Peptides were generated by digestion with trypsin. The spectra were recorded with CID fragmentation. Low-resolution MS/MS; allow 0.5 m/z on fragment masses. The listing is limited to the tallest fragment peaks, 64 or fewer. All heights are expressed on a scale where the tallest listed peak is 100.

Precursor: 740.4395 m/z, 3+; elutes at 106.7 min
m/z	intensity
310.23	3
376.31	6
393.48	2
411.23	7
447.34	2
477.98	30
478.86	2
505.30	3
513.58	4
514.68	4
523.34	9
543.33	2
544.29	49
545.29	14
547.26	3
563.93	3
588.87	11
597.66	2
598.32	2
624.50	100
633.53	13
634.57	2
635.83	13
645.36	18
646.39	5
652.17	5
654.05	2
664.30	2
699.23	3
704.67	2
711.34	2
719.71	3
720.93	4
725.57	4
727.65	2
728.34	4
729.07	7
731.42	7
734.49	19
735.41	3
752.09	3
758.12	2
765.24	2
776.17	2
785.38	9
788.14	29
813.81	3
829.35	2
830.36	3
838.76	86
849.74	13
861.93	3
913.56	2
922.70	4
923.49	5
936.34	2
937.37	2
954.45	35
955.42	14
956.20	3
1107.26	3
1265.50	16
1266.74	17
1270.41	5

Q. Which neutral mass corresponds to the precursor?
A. 2218.297 Da, where the mass equals 3 times (m/z − 1.00728).

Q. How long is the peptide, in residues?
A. Residues: 17.

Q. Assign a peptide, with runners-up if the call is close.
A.
  (+229.16)-ISSTLYQATAPVLTPAK(+229.16)	confident

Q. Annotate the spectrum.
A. 376.31: y1+, 447.34: y2+, 477.98: y7++, 544.29: y3+, 545.29: y3+ M+1, 547.26: b8++, 563.93: y9++, 588.87: b9-H2O++, 624.50: b10-H2O++, 633.53: b10++, 645.36: y4+, 646.39: y4+ M+1, 734.49: parent-H2O+++, 788.14: b13++, 838.76: b14++, 922.70: b16++, 954.45: y7+, 955.42: y7+ M+1, 1265.50: b10+

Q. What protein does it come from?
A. Dolichyl-diphosphooligosaccharide--protein glycosyltransferase subunit KCP2 (Krtcap2, Q5RL79), residues 111 to 127.

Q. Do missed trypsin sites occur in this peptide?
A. No site was missed.

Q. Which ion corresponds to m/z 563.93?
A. For m/z 563.93, the assignment is y9++: the last 9 residues (TAPVLTPAK), charge 2+.